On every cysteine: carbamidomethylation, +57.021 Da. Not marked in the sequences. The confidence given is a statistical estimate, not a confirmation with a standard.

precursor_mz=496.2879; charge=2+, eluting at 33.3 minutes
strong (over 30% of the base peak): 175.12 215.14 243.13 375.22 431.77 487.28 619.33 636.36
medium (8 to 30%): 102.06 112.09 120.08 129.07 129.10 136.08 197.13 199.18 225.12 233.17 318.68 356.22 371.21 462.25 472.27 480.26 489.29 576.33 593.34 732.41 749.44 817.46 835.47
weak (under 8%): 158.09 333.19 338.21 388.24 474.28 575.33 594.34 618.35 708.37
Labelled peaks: {"175.12": "y1 +R", "388.24": "y3 +GR", "489.29": "y4 +T", "636.36": "y5 +F", "318.68": "y5++", "749.44": "y6 +I", "375.22": "y6++", "431.77": "y7++ +L", "243.13": "b2 +EL", "356.22": "b3 +I", "817.46": "b7", "158.09": "y1-NH3", "371.21": "y3-NH3", "472.27": "y4-NH3", "618.35": "y5-H2O", "619.33": "y5-NH3", "732.41": "y6-NH3", "225.12": "b2-H2O", "338.21": "b3-H2O", "102.06": "a1", "215.14": "a2", "487.28": "parent-H2O++", "462.25": "internal FTGR", "112.09": "imm. R-NH3", "120.08": "imm. F"}
Proposed sequence: ELIFTGRR
Estimated confidence: 99%
Runners-up: none
Modified residues: none
Molecular formula: C44H74N14O12
Calculated monoisotopic mass: 990.5611 Da
Precursor error: +0.2 ppm
Share of listed intensity explained: 83%
Source protein: Enoyl-CoA hydratase domain-containing protein 2, mitochondrial (ECHDC2, Q86YB7)
Residues: 188-195
Taxon: Homo sapiens
Order not fixed by the main ion series: G6-R7

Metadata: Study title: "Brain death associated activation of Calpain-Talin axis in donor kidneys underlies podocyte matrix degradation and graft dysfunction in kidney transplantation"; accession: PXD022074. organism=Homo sapiens. Sample details: run type: fraction series; material: kidney cortex biopsy, pooled; fraction: gel slice 18. Digestion protease: trypsin. The peptides were measured on Q Exactive HF.